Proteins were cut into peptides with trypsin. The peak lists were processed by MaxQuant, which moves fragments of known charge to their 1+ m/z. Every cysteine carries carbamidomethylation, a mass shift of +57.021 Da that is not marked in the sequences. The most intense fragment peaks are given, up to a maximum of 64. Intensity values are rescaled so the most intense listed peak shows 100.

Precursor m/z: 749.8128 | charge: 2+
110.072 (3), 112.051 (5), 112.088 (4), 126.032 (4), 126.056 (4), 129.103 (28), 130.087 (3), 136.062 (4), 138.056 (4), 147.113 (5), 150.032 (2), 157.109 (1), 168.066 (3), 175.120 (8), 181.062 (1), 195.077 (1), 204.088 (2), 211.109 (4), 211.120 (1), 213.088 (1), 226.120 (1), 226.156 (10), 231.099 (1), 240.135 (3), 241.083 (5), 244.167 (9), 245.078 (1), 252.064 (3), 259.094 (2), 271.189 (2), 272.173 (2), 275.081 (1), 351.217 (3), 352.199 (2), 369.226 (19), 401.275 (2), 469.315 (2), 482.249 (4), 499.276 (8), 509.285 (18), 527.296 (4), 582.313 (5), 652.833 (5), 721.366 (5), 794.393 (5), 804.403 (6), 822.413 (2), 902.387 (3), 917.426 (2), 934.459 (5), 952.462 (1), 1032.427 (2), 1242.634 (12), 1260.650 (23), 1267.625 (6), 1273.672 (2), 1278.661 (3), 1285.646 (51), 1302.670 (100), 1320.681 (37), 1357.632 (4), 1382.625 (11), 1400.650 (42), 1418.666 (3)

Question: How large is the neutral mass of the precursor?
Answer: 1497.611 Da = 2 × (m/z − 1.00728).

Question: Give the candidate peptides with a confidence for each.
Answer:
1. RRADT(+79.97)PDAS(+79.97)PPR: almost certain, 99%

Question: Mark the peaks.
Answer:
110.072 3 unassigned
112.051 5 unassigned
112.088 4 imm. R-NH3
126.032 4 unassigned
126.056 4 unassigned
129.103 28 unassigned
130.087 3 unassigned
136.062 4 unassigned
138.056 4 unassigned
147.113 5 unassigned
150.032 2 unassigned
157.109 1 y1-H2O+
168.066 3 unassigned
175.120 8 y1+
181.062 1 unassigned
195.077 1 unassigned
204.088 2 unassigned
211.109 4 unassigned
211.120 1 unassigned
213.088 1 unassigned
226.120 1 unassigned
226.156 10 unassigned
231.099 1 unassigned
240.135 3 unassigned
241.083 5 unassigned
244.167 9 unassigned
245.078 1 unassigned
252.064 3 unassigned
259.094 2 unassigned
271.189 2 unassigned
272.173 2 y2+
275.081 1 unassigned
351.217 3 y3-H2O+
352.199 2 y3-NH3+
369.226 19 y3+
401.275 2 unassigned
469.315 2 unassigned
482.249 4 b4-NH3+
499.276 8 b4+
509.285 18 y5-H3PO4+
527.296 4 unassigned
582.313 5 b5-H3PO4+
652.833 5 unassigned
721.366 5 y7-H3PO4+
794.393 5 b7-H3PO4+
804.403 6 unassigned
822.413 2 unassigned
902.387 3 y8-H3PO4+
917.426 2 unassigned
934.459 5 unassigned
952.462 1 unassigned
1032.427 2 b9-H3PO4+
1242.634 12 unassigned
1260.650 23 unassigned
1267.625 6 unassigned
1273.672 2 unassigned
1278.661 3 unassigned
1285.646 51 unassigned
1302.670 100 unassigned
1320.681 37 unassigned
1357.632 4 unassigned
1382.625 11 unassigned
1400.650 42 unassigned
1418.666 3 unassigned

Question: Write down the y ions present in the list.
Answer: y1, y2 and y3.

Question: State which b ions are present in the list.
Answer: b4.

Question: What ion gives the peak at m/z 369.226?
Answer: It is y3+ at m/z 369.226: the last 3 residues (PPR), charge 1+.